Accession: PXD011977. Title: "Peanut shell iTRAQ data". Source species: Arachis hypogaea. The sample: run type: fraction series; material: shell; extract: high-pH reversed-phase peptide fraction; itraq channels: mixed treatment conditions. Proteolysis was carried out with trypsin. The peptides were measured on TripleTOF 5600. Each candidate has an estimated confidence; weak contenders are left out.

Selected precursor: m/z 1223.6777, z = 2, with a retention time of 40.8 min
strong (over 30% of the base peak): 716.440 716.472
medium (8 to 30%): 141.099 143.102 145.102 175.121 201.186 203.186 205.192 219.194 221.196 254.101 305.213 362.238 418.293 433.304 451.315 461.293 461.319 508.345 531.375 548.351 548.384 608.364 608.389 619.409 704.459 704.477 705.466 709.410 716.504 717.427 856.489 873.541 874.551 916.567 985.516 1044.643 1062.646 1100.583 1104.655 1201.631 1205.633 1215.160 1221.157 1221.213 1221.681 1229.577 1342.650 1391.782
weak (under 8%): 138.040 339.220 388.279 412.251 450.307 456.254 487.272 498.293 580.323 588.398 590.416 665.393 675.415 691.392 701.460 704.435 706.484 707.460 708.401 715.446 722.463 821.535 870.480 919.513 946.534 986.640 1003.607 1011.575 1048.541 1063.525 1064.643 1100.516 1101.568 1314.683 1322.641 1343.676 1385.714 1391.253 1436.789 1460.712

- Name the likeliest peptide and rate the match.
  {"(+304.21)-GVFTFEDEITSTVPPAK(+304.21)": 0.99}

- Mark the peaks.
  716.47,y4
1229.58,b8
451.32,y1
305.21,tag ion
619.41,y3
608.36,b3
362.24,b1
1215.16,p-17^2
985.52,b6
916.57,y6
433.30,a2
856.49,b5
1104.66,y8
709.41,b4
665.39,y10-17^2
1003.61,y7